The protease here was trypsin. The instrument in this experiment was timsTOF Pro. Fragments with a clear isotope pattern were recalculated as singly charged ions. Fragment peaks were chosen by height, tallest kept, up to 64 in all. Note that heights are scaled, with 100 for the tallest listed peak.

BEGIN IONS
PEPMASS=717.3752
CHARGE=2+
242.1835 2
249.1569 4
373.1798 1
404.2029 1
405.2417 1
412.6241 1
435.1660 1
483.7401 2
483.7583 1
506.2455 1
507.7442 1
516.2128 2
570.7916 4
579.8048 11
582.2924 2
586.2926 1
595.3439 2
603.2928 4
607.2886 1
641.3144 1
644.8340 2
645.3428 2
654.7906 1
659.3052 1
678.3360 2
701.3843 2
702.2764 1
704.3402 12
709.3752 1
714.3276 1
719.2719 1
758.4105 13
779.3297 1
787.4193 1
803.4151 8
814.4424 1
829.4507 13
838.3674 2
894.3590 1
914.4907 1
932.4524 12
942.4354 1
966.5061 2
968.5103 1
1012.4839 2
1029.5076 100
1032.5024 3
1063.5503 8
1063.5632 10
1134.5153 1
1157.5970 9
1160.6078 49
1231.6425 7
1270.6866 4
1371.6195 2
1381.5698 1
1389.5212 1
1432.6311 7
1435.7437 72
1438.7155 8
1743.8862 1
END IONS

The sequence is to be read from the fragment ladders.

Precursor record: m/z 717.3752 | charge 2+ | neutral mass 1432.736 Da.

Stepping through the y ions from the C-terminus, beginning from water plus a proton (19.018):
y 603.2928: +584.2750 = a stretch that the mass alone does not identify
y 704.3402: +101.0474 = T
y 803.4151: +99.0749 = V
y 932.4524: +129.0373 = E
y 1029.5076: +97.0552 = P
y 1157.5970: +128.0894 = K
y 1270.6866: +113.0896 = L/I
MH+ minus the last y ion: 163.06 = Y

Together the steps give YLKPEVT(584.2750 Da), with each open stretch written as its mass. I and L are not distinguished.

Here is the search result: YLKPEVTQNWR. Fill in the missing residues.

Gap 584.2750 -> QNWR (584.282)
Peptide mass: 1432.746 Da (calculated).

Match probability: 99%
Annotation: 1029.5076: y8; 932.4524: y7; 704.3402: y5; 1157.5970: y9; 803.4151: y6; 1270.6866: y10; 570.7916: y9-NH3^2; 249.1569: a2; 603.2928: y4; 1012.4839: y8-NH3; 405.2417: b3; 814.4424: b7-NH3; 506.2455: y8-H2O^2